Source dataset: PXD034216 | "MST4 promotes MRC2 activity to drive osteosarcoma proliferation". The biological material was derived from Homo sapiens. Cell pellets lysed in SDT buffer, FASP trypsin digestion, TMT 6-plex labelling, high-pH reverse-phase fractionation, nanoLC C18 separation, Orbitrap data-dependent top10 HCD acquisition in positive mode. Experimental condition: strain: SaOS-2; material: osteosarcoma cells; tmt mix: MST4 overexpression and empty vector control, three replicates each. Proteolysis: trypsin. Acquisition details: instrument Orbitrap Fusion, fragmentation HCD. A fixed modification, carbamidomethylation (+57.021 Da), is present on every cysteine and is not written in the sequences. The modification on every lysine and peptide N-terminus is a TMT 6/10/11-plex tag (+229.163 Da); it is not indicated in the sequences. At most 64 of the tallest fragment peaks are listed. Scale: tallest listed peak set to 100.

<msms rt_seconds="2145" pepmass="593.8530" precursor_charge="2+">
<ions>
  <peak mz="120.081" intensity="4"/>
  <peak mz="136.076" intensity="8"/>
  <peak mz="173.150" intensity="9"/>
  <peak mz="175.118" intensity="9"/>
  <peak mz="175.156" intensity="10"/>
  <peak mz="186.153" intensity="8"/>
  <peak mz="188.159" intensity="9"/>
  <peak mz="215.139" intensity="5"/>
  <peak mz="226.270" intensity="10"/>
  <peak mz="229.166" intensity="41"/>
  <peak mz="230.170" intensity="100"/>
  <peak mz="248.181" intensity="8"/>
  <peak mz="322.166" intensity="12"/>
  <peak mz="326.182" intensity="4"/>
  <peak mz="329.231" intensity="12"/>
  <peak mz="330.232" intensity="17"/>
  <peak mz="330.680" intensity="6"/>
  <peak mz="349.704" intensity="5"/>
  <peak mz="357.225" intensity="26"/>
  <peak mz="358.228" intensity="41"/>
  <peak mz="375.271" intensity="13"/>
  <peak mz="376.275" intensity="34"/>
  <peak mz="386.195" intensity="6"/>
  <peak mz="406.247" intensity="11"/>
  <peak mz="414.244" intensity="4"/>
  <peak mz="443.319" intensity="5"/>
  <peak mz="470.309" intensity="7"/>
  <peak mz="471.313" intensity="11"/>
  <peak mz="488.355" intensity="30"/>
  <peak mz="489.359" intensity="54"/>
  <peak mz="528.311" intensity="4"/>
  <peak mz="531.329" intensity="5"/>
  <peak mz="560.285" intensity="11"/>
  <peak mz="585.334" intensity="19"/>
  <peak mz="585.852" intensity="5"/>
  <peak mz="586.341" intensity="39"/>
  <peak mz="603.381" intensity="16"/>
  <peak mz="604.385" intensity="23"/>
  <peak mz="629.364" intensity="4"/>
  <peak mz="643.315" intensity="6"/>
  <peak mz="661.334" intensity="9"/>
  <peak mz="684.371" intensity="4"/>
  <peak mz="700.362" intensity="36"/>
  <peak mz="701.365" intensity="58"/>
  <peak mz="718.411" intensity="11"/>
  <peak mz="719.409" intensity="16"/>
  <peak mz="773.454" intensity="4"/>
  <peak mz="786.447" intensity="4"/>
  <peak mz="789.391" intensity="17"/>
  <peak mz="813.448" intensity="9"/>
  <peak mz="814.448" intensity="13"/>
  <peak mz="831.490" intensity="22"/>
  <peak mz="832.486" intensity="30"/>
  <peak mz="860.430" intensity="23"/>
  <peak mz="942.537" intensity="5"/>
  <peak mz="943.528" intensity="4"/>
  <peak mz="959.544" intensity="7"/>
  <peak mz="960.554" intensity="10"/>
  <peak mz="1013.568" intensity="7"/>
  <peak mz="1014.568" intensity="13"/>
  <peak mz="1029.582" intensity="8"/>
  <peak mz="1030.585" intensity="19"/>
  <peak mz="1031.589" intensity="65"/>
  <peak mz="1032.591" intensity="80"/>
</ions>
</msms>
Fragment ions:
* 175.118 = y1
* 414.244 = y4
* 531.329 = b3
* 773.454 = b5
* 326.182 = y3-NH3
* 585.334 = prec-NH3++
* 230.170 = tag ion
Interpretation: TLSLEAPAR
How sure: 0.90
Lower-ranked matches: nothing close
Modified residues: only the fixed ones; Calculated monoisotopic mass: 1185.6920 Da; Bond coverage: 3 of 8; Source protein: ATP-binding cassette sub-family C member 5 (ABCC5, O15440); Protein positions: 1169-1177; Taxon: Homo sapiens; Observed mass: 1185.691 Da